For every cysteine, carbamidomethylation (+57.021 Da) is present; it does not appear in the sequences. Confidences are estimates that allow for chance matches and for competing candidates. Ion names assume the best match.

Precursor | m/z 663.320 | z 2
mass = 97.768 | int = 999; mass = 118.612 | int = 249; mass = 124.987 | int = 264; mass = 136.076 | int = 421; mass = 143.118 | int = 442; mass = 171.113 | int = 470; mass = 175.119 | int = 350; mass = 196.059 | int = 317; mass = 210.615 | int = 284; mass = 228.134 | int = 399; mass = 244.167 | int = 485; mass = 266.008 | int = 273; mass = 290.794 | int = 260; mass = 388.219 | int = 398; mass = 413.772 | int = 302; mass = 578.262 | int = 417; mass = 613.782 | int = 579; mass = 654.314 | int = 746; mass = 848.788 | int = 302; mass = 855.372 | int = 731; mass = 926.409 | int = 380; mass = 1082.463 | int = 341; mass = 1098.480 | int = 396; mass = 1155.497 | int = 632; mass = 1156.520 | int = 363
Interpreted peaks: 244.167 (y2), 388.219 (y4), 855.372 (y9), 926.409 (y10), 578.262 (y13²⁺), 613.782 (y14²⁺), 171.113 (b2), 228.134 (b3), 1082.463 (b13), 143.118 (a2), 654.314 (precursor-H2O²⁺)
Leading candidate: VAGATASASAESGPK + a sodium ion in place of a proton (+21.982 Da) (site open), 0.90

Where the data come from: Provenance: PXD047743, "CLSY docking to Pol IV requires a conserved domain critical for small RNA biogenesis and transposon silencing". Sample source (organism): Arabidopsis thaliana. Sample details: material: flowers, immunoprecipitated. The sample was digested using trypsin. Acquired on Q Exactive.